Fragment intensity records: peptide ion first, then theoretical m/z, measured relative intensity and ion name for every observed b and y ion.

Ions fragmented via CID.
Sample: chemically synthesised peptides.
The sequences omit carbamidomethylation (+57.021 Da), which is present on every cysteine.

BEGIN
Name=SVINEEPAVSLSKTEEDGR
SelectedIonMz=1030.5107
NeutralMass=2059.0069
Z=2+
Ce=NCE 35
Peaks
- 347.167: 2 y3+
- 476.210: 5 y4+
- 543.277: 4 b5+
- 561.275: 1 y10++
- 605.253: 5 y5+
- 646.328: 1 y12++
- 672.320: 4 b6+
- 677.864: 1 b13++
- 694.854: 15 y13++
- 706.300: 14 y6+
- 759.376: 6 y14++
- 769.373: 2 b7+
- 823.897: 7 y15++
- 834.395: 8 y7+
- 840.410: 3 b8+
- 857.431: 1 b16++
- 880.919: 18 y16++
- 914.944: 2 b17++
- 921.427: 22 y8+
- 937.461: 20 y17++
- 939.478: 8 b9+
- 986.995: 3 y18++
- 1034.511: 2 y9+
- 1121.543: 44 y10+
- 1220.612: 8 y11+
- 1226.626: 2 b12+
- 1291.649: 5 y12+
- 1354.721: 2 b13+
- 1388.702: 100 y13+
- 1455.769: 1 b14+
- 1517.744: 16 y14+
- 1584.812: 2 b15+
- 1646.787: 3 y15+
- 1713.854: 2 b16+
- 1760.830: 3 y16+
- 1828.881: 14 b17+
END

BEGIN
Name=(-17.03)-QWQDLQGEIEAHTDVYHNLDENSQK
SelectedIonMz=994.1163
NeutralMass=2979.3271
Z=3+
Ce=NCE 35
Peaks
- 298.119: 3 b2+
- 362.203: 1 y3+
- 426.177: 14 b3+
- 474.225: 1 y8++
- 476.246: 4 y4+
- 541.204: 46 b4+
- 542.755: 15 y9++
- 605.289: 8 y5+
- 624.286: 5 y10++
- 654.288: 12 b5+
- 673.820: 3 y11++
- 709.820: 3 b12++
- 720.316: 6 y6+
- 731.334: 3 y12++
- 760.344: 2 b13++
- 782.347: 11 b6+
- 833.400: 6 y7+
- 839.368: 7 b7+
- 850.387: 13 y14++
- 867.392: 2 b15++
- 885.906: 26 y15++
- 947.443: 10 y8+
- 948.924: 4 b16++
- 950.427: 28 y16++
- 968.411: 6 b8+
- 1006.969: 10 y17++
- 1017.453: 3 b17++
- 1071.490: 11 y18++
- 1074.474: 6 b18++
- 1081.495: 4 b9+
- 1084.502: 7 y9+
- 1100.001: 100 y19++
- 1131.016: 3 b19++
- 1164.030: 23 y20++
- 1188.530: 12 b20++
- 1210.537: 2 b10+
- 1220.572: 12 y21++
- 1247.565: 6 y10+
- 1253.051: 3 b21++
- 1278.086: 8 y22++
- 1281.575: 1 b11+
- 1346.634: 4 y11+
- 1353.589: 2 b23++
- 1417.618: 5 b24++
- 1418.634: 5 b12+
- 1461.661: 2 y12+
- 1519.681: 1 b13+
- 1562.708: 1 y13+
- 1634.708: 3 b14+
- 1733.777: 1 b15+
- 1770.804: 1 y15+
- 1896.840: 1 b16+
END

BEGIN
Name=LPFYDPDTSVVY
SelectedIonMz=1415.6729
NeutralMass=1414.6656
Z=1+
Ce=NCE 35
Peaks
- 521.276: 4 b4+
- 636.303: 39 b5+
- 733.356: 1 b6+
- 780.377: 53 y7+
- 848.383: 24 b7+
- 895.404: 6 y8+
- 949.430: 14 b8+
- 1036.462: 15 b9+
- 1058.468: 3 y9+
- 1135.531: 72 b10+
- 1205.536: 3 y10+
- 1234.599: 100 b11+
- 1302.589: 7 y11+
END

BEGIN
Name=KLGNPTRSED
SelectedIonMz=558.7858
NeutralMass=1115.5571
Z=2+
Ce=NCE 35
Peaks
- 242.186: 5 b2+
- 255.655: 8 b5++
- 299.208: 6 b3+
- 304.138: 1 y5++
- 350.119: 2 y3+
- 352.664: 12 y6++
- 384.230: 7 b7++
- 409.686: 3 y7++
- 413.251: 13 b4+
- 427.746: 5 b8++
- 438.196: 2 y8++
- 492.267: 53 b9++
- 494.738: 12 y9++
- 506.221: 11 y4+
- 510.303: 6 b5+
- 607.268: 2 y5+
- 611.351: 7 b6+
- 704.321: 100 y6+
- 767.452: 9 b7+
- 818.364: 12 y7+
- 854.484: 4 b8+
- 875.385: 96 y8+
- 988.469: 60 y9+
END